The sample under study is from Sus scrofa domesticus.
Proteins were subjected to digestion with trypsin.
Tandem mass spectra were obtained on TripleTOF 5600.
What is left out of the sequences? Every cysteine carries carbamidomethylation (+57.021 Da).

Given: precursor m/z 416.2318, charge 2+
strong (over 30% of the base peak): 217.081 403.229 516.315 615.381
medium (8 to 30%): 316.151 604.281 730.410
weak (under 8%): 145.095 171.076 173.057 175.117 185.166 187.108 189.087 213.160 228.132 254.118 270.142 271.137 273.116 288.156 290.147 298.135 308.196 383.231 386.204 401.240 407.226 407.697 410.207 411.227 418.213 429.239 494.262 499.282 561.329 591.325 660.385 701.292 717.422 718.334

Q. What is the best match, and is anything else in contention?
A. TDVIIDR
Probability correct: 0.99

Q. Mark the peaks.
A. y1 175.117 | y2 290.147 | y3 403.229 | y4 516.315 | y5 615.381 | y5²⁺ 308.196 | y6 730.410 | b2 217.081 | b3 316.151 | b4 429.239 | y2-NH3 273.116 | y3-NH3 386.204 | y4-NH3 499.282 | b3-H2O 298.135 | b4-H2O 411.227 | a2 189.087 | a3 288.156 | a4 401.240 | prec-H2O²⁺ 407.226 | internal VI-CO 185.166 | internal VI 213.160

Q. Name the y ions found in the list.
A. y1, y2, y3, y4, y5 and y6.

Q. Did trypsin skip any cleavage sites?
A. No site was missed.

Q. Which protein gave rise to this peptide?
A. Normal mucosa of esophagus-specific gene 1 protein (A0A8D1GCT8), residues 82 to 88; number of other genes with the same peptide: 3.

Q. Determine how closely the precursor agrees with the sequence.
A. Expected m/z 416.2322; deviation -0.9 ppm.